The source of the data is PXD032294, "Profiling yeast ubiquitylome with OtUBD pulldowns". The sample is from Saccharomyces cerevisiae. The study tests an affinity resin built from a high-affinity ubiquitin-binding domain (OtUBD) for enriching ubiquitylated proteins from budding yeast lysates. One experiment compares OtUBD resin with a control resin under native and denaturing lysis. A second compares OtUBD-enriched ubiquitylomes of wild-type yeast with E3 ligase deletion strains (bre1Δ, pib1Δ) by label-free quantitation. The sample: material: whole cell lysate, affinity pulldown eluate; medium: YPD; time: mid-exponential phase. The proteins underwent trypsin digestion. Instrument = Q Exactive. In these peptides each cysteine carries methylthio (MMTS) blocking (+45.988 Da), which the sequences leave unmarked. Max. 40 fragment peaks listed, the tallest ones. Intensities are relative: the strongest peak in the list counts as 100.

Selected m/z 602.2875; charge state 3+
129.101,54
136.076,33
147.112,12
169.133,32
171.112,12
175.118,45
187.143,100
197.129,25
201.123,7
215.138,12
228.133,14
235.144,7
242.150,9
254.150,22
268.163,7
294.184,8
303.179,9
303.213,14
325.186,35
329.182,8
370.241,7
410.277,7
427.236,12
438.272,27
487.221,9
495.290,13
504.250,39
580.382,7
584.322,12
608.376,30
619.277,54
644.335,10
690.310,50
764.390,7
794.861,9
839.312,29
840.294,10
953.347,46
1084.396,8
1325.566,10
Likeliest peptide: LGLPVGAIMNCADNSGAR
Confidence: 99%
Modifications: only the fixed ones
Formula: C73H125N23O24S3
Calculated monoisotopic mass: 1803.8430 Da
Precursor error: -1.3 ppm
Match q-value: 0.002
From protein: Large ribosomal subunit protein uL14A (RPL23A, P0CX41)
Peptide ends: one end was not made by the enzyme
Order taken from the database: L1-G2, L3-A7, N14-S15, G16-A17
Matched peaks:
171.11: b2
175.12: y1
228.13: internal VGA
242.15: internal GAI
254.15: internal PVG
268.16: internal GLP
303.18: y3
325.19: internal PVGA
438.27: internal PVGAI
487.22: y5-NH3
504.25: y5
580.38: a7
608.38: b7
619.28: y6
690.31: y7
839.31: y8
953.35: y9
1084.40: y10